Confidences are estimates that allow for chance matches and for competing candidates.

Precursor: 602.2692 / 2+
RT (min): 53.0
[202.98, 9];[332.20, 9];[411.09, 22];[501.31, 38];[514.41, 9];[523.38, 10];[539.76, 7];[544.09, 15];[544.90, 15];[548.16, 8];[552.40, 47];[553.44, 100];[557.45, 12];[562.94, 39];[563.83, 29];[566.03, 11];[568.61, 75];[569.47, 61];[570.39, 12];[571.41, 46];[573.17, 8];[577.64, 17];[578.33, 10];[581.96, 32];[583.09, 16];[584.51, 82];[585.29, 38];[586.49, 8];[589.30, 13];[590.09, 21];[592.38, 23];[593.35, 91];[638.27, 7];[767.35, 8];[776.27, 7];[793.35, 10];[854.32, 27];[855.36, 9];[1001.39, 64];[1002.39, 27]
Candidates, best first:
1. TTFSENLS(ph)PK (prob. 0.99)
Mass error: +1.5 ppm | Bond coverage: 5 of 9 | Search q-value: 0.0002 | Protein match: Bridge-like lipid transfer protein family member 1 (Bltp1, A2AAE1) | Residues: 1674-1683 | Species: Mus musculus
Fragment matches:
m/z 202.98: b2+
m/z 332.20: b3-H2O+
m/z 411.09: y3+
m/z 501.31: y8++
m/z 548.16: b5-H2O+
m/z 553.44: p-H3PO4++
m/z 566.03: b5+
m/z 593.35: p-H2O++
m/z 638.27: y5+
m/z 767.35: y6+
m/z 776.27: b7-NH3+
m/z 793.35: b7+
m/z 854.32: y7+
m/z 855.36: y7+ 13C
m/z 1001.39: y8+
m/z 1002.39: y8+ 13C

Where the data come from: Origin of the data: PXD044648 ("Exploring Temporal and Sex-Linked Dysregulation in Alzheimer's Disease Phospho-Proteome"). Sample source (organism): Mus musculus. Recorded for this sample: material: hippocampus; time: 9 months of age; extract: TiO2-enriched phosphopeptides. The protease here was trypsin. Spectra from LTQ Orbitrap Elite, fragmentation method CID. Low-resolution MS/MS; allow 0.5 m/z on fragment masses.